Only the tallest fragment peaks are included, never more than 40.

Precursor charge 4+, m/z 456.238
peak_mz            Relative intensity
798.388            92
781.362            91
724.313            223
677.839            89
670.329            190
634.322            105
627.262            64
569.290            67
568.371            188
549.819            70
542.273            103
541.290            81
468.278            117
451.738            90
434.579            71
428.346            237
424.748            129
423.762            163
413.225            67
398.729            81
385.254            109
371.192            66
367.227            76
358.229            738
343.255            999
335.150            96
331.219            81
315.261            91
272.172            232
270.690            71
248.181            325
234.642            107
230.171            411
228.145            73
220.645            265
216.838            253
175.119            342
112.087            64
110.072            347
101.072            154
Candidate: [TMT6plex]-THSGEK[TMT6plex]PYEC[Carbamidomethyl]R (firm)
Mods: a TMT 6/10/11-plex tag on the N-terminus, a TMT 6/10/11-plex tag on K6 and carbamidomethylation on C10 | Molecular formula: C72[13C]8H126N20[15N]2O24S | From protein: Zinc finger protein 709 like (Znf709l, A0ABK0M468) | Taxon: Rattus norvegicus | Precursor neutral mass: 1820.923 Da | Stretches of unproven order: G4-E5, Y8-E9
Fragment matches: {"230.171": "cleaved tag", "110.072": "imm. H", "175.119": "y1+", "724.313": "y5+", "468.278": "b2+", "234.642": "b2++", "634.322": "y8++", "335.150": "y2+", "451.738": "parent-H2O++++", "677.839": "y9++", "541.290": "y6++", "331.219": "b1+", "549.819": "b6++", "371.192": "b5++", "112.087": "imm. R-NH3", "627.262": "y4+"}
Likely co-fragmented peptide: [TMT6plex]-QPLQQETHR (3+), giving y3+ 413.225, y4+ 542.273, b3+ 568.371, y5+ 670.329, y6+ 798.388

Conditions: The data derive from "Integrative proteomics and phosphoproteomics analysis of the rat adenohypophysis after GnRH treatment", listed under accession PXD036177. Organism(s): Rattus norvegicus. Conditions of this sample: material: adenohypophysis; multiplexed conditions: negative control and GnRH (gonadorelin) treated. Peptides were produced with trypsin as the protease. Which instrument and fragmentation? Q Exactive HF and HCD.